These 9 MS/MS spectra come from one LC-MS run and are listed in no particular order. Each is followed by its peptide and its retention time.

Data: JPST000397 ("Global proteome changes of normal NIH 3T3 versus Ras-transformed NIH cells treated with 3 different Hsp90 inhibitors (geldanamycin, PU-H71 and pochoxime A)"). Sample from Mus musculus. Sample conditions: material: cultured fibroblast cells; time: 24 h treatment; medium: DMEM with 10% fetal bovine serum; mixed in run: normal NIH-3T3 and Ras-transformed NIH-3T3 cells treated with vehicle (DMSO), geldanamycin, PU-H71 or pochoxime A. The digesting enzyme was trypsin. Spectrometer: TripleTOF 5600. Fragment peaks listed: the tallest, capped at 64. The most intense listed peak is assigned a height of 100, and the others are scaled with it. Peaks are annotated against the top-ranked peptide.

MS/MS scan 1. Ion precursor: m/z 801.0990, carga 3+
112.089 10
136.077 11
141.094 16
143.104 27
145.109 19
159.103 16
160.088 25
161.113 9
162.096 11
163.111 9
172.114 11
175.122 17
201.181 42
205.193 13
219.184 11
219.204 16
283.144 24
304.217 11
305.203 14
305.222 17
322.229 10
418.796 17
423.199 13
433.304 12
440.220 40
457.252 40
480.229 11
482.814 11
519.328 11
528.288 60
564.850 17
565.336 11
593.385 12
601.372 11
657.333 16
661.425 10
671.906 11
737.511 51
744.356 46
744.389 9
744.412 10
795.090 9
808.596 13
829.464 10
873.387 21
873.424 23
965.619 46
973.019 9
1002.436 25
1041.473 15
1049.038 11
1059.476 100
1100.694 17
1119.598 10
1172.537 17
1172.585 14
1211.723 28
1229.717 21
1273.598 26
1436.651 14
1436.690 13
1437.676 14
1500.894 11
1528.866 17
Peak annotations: {"y10": 1059.476, "y5": 528.288, "b1": 737.511, "y7": 744.356, "b3": 965.619, "y4-NH3": 440.220, "y4": 457.252, "b5-H2O": 1211.723, "y12": 1273.598, "y9": 1002.436, "b5": 1229.717, "y1": 175.122, "b2^2+": 418.796, "b4^2+": 564.850, "y11": 1172.537, "b8": 1528.866, "y6": 657.333, "y10-H2O": 1041.473, "y13": 1436.651, "a2": 808.596, "b6^2+": 671.906, "Imm-Y": 136.077, "b9^2+": 829.464, "parent-H2O^3+": 795.090, "b12^2+": 973.019}
Leading candidate: (+304.21)-K(+304.21)VEYTLGEESEAPGQR
Estimated probability: 0.99
Also possible: none in contention
tR = 24.6 min

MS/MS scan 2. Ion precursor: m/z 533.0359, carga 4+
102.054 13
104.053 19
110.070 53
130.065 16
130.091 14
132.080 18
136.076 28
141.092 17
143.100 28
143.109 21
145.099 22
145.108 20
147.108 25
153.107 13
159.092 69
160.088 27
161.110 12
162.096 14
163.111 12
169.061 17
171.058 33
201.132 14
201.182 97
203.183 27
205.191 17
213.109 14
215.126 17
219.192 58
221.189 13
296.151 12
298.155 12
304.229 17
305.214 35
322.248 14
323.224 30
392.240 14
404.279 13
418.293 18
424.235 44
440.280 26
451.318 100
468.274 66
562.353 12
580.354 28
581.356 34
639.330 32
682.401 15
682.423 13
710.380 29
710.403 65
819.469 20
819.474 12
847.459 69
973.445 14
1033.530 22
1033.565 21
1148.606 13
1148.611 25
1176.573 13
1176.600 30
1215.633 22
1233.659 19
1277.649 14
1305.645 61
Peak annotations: {"y1": 451.318, "Imm-W": 159.092, "b4": 847.459, "b1": 468.274, "b3": 710.403, "Imm-H": 110.070, "b4^2+": 424.235, "intact tag": 305.214, "b2": 581.356, "y9^2+": 710.380, "Imm-Y": 136.076, "a1": 440.280, "b7-H2O": 1215.633, "b5": 1033.530, "a4": 819.469, "b7": 1233.659, "Imm-M": 104.053, "a3": 682.401, "Imm-E": 102.054, "y2-NH3": 562.353}
Leading candidate: (+304.21)-YLEHWLSMEGQK(+304.21)
Estimated probability: 0.99
Also possible: none in contention
tR = 42.1 min

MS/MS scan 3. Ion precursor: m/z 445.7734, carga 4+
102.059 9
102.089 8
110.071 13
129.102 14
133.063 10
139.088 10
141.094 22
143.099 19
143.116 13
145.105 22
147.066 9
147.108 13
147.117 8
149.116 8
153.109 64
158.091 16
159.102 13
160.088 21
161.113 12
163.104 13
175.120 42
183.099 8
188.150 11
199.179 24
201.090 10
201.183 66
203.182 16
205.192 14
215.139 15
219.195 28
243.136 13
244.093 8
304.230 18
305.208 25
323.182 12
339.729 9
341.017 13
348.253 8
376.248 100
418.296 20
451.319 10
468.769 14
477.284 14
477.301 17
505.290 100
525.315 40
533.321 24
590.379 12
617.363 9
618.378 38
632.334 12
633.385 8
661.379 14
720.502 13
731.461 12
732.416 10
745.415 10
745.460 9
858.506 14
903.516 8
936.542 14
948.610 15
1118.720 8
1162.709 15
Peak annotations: {"b1": 376.248, "b2": 505.290, "y1": 175.120, "y6^2+": 525.315, "b3": 618.378, "a2": 477.301, "y1-NH3": 158.091, "y7": 1162.709, "y5^2+": 468.769, "y5": 936.542, "a3": 590.379, "b4": 731.461, "y3^2+": 339.729, "internal-EAK(+304.21)": 633.385, "a1": 348.253}
Leading candidate: (+304.21)-AELLLEEAK(+304.21)R
Estimated probability: 0.99
Also possible: none in contention
tR = 35.8 min

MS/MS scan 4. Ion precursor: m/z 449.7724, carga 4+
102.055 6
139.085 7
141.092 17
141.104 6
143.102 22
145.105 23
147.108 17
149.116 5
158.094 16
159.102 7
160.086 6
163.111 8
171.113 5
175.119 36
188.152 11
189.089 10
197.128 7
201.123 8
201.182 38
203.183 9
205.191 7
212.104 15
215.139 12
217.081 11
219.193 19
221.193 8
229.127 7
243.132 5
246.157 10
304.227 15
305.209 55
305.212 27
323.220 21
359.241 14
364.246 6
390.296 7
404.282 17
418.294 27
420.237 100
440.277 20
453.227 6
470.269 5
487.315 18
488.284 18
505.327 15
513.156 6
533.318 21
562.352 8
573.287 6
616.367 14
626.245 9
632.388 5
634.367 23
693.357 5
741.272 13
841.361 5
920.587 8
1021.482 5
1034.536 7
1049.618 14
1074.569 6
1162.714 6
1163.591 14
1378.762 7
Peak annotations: {"y1": 175.119, "intact tag": 305.212, "b1": 418.294, "b3": 634.367, "b2-H2O": 487.315, "y4": 488.284, "y1-NH3": 158.094, "b2": 505.327, "y6": 1049.618, "y3": 359.241, "b3-H2O": 616.367, "y2": 246.157, "y5": 920.587, "y2-NH3": 229.127, "a1": 390.296, "y9": 1378.762, "Imm-E": 102.055, "y7": 1162.714, "y4-H2O": 470.269}
Leading candidate: (+304.21)-ISEIEK(+304.21)EIAR
Estimated probability: 0.99
Also possible: none in contention
tR = 37.3 min

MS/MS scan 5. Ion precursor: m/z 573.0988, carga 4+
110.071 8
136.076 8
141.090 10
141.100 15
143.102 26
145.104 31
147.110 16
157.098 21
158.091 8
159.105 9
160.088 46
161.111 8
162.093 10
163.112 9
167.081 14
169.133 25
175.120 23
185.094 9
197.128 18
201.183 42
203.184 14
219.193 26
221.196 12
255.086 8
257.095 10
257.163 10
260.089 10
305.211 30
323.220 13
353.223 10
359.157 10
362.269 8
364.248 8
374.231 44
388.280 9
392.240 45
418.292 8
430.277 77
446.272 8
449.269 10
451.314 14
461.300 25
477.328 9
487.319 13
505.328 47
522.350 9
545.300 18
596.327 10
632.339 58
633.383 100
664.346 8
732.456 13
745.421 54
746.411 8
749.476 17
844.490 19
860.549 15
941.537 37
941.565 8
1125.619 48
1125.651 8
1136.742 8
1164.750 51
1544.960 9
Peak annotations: {"b3": 633.383, "y4": 430.277, "y6": 632.339, "y7": 745.421, "b5": 1164.750, "y11": 1125.619, "b2": 505.328, "b1": 392.240, "y9": 941.537, "intact tag": 305.211, "internal-PV-CO": 169.133, "y1": 175.120, "internal-GV": 157.098, "y8": 844.490, "internal-PV": 197.128, "y5": 545.300, "internal-PS-H2O": 167.081, "b4": 732.456, "b2-H2O": 487.319, "internal-SDGV": 359.157, "y2-NH3": 257.163, "internal-SDG": 260.089, "a2": 477.328, "internal-PS": 185.094, "b9": 1544.960, "y1-NH3": 158.091, "a1": 364.248}
Leading candidate: (+304.21)-SLQVK(+304.21)PSPVLSDGVVR
Estimated probability: 0.99
Also possible: none in contention
tR = 29.2 min

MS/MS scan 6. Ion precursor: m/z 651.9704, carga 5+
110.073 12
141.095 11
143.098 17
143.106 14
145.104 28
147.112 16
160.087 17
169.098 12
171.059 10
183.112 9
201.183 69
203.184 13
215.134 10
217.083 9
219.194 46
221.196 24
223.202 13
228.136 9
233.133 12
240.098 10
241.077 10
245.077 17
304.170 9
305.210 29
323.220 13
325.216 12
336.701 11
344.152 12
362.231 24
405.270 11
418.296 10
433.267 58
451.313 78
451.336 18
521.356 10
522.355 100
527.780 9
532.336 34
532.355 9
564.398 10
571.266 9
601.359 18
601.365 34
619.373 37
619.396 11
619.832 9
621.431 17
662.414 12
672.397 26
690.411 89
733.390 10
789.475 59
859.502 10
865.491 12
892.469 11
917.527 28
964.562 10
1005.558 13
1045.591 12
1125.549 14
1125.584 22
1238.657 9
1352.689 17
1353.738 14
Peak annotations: {"y2": 522.355, "b5": 690.411, "y1": 451.313, "b6": 789.475, "b2": 433.267, "b4": 619.373, "b3": 532.336, "intact tag": 305.210, "b7": 917.527, "b5-H2O": 672.397, "b1": 362.231, "b4-H2O": 601.359, "y3": 621.431, "internal-DE": 245.077, "y20-H2O^2+": 1353.738, "a5": 662.414, "y5": 865.491, "b8": 1045.591, "a2": 405.270, "y6": 964.562, "internal-VQ": 228.136, "internal-ES": 217.083}
Leading candidate: (+304.21)-GAVSAVQQELDK(+304.21)ESGALVDEVAK(+304.21)
Estimated probability: 0.99
Also possible: none in contention
tR = 46.1 min

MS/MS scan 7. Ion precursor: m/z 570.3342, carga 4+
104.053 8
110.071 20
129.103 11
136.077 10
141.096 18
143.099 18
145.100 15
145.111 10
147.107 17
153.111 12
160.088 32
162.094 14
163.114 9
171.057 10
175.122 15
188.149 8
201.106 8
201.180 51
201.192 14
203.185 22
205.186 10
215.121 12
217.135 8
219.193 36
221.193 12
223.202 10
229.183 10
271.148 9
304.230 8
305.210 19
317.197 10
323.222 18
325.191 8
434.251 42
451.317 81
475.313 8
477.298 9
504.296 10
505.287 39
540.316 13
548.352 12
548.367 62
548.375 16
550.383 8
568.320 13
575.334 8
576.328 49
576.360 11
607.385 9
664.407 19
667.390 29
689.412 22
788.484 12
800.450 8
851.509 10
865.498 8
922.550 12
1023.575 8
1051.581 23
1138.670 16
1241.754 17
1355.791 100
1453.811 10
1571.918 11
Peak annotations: {"b10": 1355.791, "y1": 451.317, "y2": 548.367, "b3": 576.328, "b1": 434.251, "b2": 505.287, "b4": 689.412, "intact tag": 305.210, "b9": 1241.754, "b5": 788.484, "y11-H2O": 1571.918, "a2": 477.298, "Imm-M": 104.053, "b12^2+": 800.450}
Leading candidate: (+304.21)-EAAIVSRPLNPFMPK(+304.21)
Estimated probability: 0.99
Also possible: none in contention
tR = 36.6 min

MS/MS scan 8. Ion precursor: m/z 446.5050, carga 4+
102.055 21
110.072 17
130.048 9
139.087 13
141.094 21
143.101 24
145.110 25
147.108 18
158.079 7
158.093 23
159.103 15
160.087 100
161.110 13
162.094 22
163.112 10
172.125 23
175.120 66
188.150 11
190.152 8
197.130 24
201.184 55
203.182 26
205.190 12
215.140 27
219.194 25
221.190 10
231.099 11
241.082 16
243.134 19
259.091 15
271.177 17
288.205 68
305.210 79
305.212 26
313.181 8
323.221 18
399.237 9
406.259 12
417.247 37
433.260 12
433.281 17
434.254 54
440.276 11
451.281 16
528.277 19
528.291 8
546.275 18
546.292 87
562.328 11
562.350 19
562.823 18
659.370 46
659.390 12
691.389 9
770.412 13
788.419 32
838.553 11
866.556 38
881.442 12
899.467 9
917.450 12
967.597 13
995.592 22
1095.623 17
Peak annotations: {"y4": 546.292, "y2": 288.205, "y1": 175.120, "b1": 434.254, "y5": 659.370, "b2": 866.556, "y3": 417.247, "y6": 788.419, "internal-EL-CO": 215.140, "intact tag": 305.212, "y1-NH3": 158.093, "b3": 995.592, "Imm-E": 102.055, "internal-EL": 243.134, "y4-H2O": 528.277, "internal-K(+304.21)E": 562.350, "b4^2+": 562.823, "y2-NH3": 271.177, "internal-EE-H2O": 241.082, "internal-EE": 259.091, "y6-H2O": 770.412, "a3": 967.597, "a1": 406.259, "y7": 917.450, "internal-EE-CO": 231.099, "a2": 838.553, "y3-H2O": 399.237, "internal-K(+304.21)EE": 691.389}
Leading candidate: (+304.21)-EK(+304.21)EELEEIR
Estimated probability: 0.99
Also possible: none in contention
tR = 23.3 min

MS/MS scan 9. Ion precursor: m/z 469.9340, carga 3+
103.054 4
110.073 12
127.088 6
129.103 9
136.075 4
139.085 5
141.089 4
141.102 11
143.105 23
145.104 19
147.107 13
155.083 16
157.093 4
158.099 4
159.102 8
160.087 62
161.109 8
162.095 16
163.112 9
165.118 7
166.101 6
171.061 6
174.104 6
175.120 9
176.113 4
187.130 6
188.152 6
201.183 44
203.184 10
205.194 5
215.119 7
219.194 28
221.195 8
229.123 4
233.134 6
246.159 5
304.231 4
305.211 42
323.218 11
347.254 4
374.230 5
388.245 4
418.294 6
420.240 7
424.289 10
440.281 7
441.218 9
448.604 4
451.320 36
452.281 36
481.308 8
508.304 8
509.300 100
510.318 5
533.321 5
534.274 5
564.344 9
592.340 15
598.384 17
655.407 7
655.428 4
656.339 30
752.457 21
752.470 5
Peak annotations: {"b2": 509.300, "intact tag": 305.211, "b1": 452.281, "y1": 451.320, "b3": 656.339, "y4": 752.457, "y2": 598.384, "b3-CH4SO": 592.340, "a1": 424.289, "a2": 481.308, "y3": 655.407, "parent-CH4SO^3+": 448.604}
Leading candidate: (+304.21)-FGM(+15.99)PGFK(+304.21)
Estimated probability: 0.99
Also possible: none in contention
tR = 25.3 min